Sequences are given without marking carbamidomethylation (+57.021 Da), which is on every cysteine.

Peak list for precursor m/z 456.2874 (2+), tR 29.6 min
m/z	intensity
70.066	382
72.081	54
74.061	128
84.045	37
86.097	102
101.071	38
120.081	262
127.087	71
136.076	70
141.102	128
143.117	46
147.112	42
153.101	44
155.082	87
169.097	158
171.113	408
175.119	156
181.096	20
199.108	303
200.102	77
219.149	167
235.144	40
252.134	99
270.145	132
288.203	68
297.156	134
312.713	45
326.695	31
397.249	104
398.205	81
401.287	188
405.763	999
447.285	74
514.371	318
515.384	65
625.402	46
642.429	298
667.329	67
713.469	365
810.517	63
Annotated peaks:
y1 175.119
y2 288.203
y3 401.287
y4 514.371
y5 642.429
y6 713.469
y7 810.517
y7++ 405.763
b2 199.108
b3 270.145
b4 398.205
y5-NH3 625.402
y7-NH3++ 397.249
b2-H2O 181.096
b3-H2O 252.134
a1 74.061
a2 171.113
parent-H2O++ 447.285
PA-CO internal 141.102
PA internal 169.097
AQ internal 200.102
PAQ internal 297.156
immonium P 70.066
immonium Q-NH3 84.045
immonium L/I 86.097
immonium Q 101.071
Putative IDs:
1) TPAQIILR (0.50)
2) TPAQILLR (0.50)
The I/L forms fit the peaks equally well.

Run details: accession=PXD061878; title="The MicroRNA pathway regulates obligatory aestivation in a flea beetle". The biological material was derived from Psylliodes chrysocephalus. Recorded for this sample: material: whole body, adult females (pool of 4). Proteolysis was carried out with trypsin. Spectra were recorded on Q Exactive using HCD fragmentation.